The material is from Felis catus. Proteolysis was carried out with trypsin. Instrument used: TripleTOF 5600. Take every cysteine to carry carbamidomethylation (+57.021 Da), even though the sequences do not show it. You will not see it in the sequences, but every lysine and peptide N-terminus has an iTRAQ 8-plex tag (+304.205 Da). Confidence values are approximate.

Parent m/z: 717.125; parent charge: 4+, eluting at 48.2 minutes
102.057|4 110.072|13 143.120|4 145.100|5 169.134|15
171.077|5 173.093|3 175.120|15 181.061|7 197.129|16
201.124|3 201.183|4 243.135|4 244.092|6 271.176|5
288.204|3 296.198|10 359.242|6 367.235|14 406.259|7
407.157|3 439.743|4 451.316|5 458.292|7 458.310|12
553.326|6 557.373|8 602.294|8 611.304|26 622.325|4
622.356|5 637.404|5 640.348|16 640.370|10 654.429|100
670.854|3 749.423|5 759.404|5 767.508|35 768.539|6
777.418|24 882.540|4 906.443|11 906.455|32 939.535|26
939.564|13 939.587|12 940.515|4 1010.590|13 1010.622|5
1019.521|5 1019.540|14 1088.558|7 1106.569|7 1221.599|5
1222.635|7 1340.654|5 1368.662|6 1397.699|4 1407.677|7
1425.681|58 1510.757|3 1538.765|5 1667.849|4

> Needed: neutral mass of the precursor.
2864.471 Da [(m/z − 1.00728) × 4].

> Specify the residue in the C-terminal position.
Arginine [R].

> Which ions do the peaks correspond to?
175.120 -> y1 +R, 288.204 -> y2 +I, 359.242 -> y3 +A, 458.310 -> y4 +V, 557.373 -> y5 +V, 654.429 -> y6 +P, 767.508 -> y7 +I, 882.540 -> y8 +D, 939.564 -> y9 +G, 1010.590 -> y10 +A, 749.423 -> y15²⁺, 406.259 -> b1 +T, 553.326 -> b2 +F, 640.370 -> b3 +S, 777.418 -> b4 +H, 906.455 -> b5 +E, 1019.540 -> b6 +L, 1106.569 -> b7 +S, 1221.599 -> b8 +D, 611.304 -> b8²⁺, 1368.662 -> b9 +F, 1425.681 -> b10 +G, 1538.765 -> b11 +L, 1667.849 -> b12 +E, 271.176 -> y2-NH3, 637.404 -> y6-NH3, 622.356 -> b3-H2O, 759.404 -> b4-H2O, 1088.558 -> b7-H2O, 602.294 -> b8-H2O²⁺, 1407.677 -> b10-H2O, 1397.699 -> a10, 169.134 -> int(PV-CO), 173.093 -> int(TA), 197.129 -> int(PV), 201.124 -> int(LS), 243.135 -> int(EL), 244.092 -> int(AGD), 296.198 -> int(PVV), 367.235 -> int(PVVA), 407.157 -> int(SDFG), 110.072 -> H immonium

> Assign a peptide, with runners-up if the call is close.
- TFSHELSDFGLESTAGDIPVVAIR, probability 0.99

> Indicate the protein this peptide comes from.
Protein disulfide-isomerase (PDIA3, A0ABI8ACP4), residues 306 to 329.

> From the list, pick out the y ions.
y1, y2, y3, y4, y5, y6, y7, y8, y9, y10 and y15.

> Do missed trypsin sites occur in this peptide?
None present.

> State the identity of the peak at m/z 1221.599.
Identity of m/z 1221.599: b8 - the first 8 residues (TFSHELSD), charge 1+.